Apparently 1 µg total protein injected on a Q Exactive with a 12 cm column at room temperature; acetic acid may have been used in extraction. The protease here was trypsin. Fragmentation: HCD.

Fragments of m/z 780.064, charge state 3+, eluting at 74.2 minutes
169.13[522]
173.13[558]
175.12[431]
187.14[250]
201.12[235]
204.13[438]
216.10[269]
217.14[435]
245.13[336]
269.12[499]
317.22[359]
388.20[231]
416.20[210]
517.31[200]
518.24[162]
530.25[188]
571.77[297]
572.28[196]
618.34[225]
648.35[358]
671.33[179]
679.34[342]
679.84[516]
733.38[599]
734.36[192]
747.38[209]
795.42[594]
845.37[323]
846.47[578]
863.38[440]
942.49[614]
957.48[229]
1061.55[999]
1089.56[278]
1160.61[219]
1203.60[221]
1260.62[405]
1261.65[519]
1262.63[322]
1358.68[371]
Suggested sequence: LMSAC[+57.0215]GGSVLTTVSQIDDSVLGK
Estimated probability: 0.90
Calculated monoisotopic mass: 2337.1556 Da | Intensity explained: 35% | Cleavages seen: 9 of 22 | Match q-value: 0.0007
Ions assigned: y2 (204.13) | a2 (217.14) | b2 (245.13) | y3 (317.22) | y6 (618.34) | y7 (733.38) | b9-H2O (845.37) | b9 (863.38) | y9-NH3 (957.48) | y10 (1061.55) | y11 (1160.61) | y12 (1261.65)